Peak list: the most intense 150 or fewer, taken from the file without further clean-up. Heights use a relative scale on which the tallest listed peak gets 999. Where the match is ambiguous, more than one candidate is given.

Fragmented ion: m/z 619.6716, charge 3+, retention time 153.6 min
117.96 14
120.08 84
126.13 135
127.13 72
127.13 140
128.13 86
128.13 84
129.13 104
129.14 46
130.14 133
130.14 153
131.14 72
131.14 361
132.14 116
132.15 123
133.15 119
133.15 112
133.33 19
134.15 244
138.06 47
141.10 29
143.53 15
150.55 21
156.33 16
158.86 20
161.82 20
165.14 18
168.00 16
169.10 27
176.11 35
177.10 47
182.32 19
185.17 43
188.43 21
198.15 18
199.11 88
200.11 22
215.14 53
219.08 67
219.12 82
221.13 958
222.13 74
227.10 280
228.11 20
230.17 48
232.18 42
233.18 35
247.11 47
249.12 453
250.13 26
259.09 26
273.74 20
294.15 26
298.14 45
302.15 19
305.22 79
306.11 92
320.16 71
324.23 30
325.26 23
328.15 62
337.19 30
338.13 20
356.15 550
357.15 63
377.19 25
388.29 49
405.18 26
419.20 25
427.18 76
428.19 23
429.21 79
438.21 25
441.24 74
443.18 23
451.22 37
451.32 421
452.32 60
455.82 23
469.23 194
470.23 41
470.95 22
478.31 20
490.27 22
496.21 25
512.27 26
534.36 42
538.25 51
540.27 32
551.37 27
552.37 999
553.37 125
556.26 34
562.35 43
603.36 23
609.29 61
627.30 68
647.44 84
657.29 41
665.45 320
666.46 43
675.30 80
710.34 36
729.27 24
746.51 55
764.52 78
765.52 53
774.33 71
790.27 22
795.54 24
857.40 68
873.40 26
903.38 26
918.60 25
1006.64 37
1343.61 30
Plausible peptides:
1) TFAPEEISAM(+15.99)VLTK(+304.21) (99%)
Molecular formula: C77[13C]7H138N16[15N]2O26S | Monoisotopic mass: 1855.9926 Da | Matched intensity: 84% | Bonds covered: 7 of 13 | Residues the ladder does not order: T1-F2, P4-E6, I7-M10
What each peak is: 552.37 is y2, 221.13 is a2, 356.15 is internal PEE, 249.12 is b2, 451.32 is y1, 131.14 is reporter, 665.45 is y3, 227.10 is internal PE, 134.15 is reporter, 469.23 is internal PEEI, 130.14 is reporter, 127.13 is reporter, 126.13 is reporter, 130.14 is reporter, 553.37 is y2 isotope, 132.15 is reporter, 133.15 is reporter, 132.14 is reporter, 133.15 is reporter, 129.13 is reporter, 306.11 is internal SAM(+15.99), 199.11 is internal PE-CO, 128.13 is reporter, 120.08 is immonium F, 128.13 is reporter, 647.44 is y3-H2O, 219.12 is internal M(+15.99)V-CO, 675.30 is b6, 305.22 is whole tag, 764.52 is y4, 427.18 is internal APEE, 222.13 is a2 isotope, 131.14 is reporter, 127.13 is reporter, 320.16 is b3, 627.30 is internal PEEISA, 857.40 is b8-H2O, 219.08 is internal AM(+15.99), 357.15 is internal PEE isotope, 452.32 is y1 isotope, 746.51 is y4-H2O, 765.52 is y4 isotope, 215.14 is internal LT, 247.11 is internal M(+15.99)V, 129.14 is reporter, 298.14 is internal APE, 666.46 is y3 isotope, 534.36 is y2-H2O, 470.23 is internal PEEI isotope, 657.29 is b6-H2O, 556.26 is internal PEEIS, 324.23 is y3-H2O^2, 141.10 is internal AP-CO, 169.10 is internal AP, 259.09 is internal EE, 250.13 is b2 isotope, 405.18 is internal SAM(+15.99)V, 419.20 is internal ISAM(+15.99), 918.60 is y6-CH4SO, 428.19 is internal APEE isotope, 200.11 is internal PE-CO isotope, 228.11 is internal PE isotope, 338.13 is internal PEE-H2O, 302.15 is b3-H2O

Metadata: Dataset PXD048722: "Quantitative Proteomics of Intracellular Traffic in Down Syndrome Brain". Species: Mus musculus. Sample details: strain: Ts65Dn x B6C3F1 offspring; material: cerebral cortex synaptic fraction; extract: Triton-insoluble synaptic fraction. The digestion used trypsin. Spectrometer: Orbitrap Fusion.